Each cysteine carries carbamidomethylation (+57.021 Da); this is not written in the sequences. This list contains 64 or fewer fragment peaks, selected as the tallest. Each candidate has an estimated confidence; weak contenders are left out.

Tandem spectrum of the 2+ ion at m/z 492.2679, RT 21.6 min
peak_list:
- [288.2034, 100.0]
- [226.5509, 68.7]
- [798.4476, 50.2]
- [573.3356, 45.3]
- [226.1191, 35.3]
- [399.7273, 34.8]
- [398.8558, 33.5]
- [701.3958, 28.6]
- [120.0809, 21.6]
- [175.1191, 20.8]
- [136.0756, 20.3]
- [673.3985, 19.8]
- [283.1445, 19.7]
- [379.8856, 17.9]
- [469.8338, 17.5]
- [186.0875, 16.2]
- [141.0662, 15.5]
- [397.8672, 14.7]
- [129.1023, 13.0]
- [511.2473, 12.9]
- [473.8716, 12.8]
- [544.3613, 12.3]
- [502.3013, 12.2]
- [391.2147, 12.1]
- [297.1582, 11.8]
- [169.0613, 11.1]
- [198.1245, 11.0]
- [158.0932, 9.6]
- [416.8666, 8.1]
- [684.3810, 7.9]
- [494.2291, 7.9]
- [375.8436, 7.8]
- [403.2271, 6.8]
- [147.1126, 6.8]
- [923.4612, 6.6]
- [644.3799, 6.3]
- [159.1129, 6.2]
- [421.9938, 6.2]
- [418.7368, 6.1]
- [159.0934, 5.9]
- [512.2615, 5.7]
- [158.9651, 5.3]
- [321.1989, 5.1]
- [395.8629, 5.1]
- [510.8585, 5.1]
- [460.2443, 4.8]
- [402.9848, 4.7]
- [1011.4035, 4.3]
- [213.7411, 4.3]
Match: ANPQAVDIR
Match probability: 99%
Chemical formula: C41H70N14O14
Calculated monoisotopic mass: 982.5196 Da
Error: +1.7 ppm
Share of listed intensity explained: 49%
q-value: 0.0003
Peak annotations: y(1) = 175.12; y(2) = 288.20; y(3) = 403.23; y(4) = 502.30; y(5) = 573.34; y(6) = 701.40; y(7) = 798.45; y(7)++ = 399.73; b(2) = 186.09; y(7)-NH3++ = 391.21; b(2)-NH3 = 169.06; a(2) = 158.09; int. PQ-CO = 198.12; int. PQ = 226.12; int. PQA = 297.16

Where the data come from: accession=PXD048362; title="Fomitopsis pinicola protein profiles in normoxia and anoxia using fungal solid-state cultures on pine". Sampled organism(s): Fomitopsis pinicola. Peptides were produced with trypsin as the protease. Instrument of acquisition: Orbitrap Exploris 480.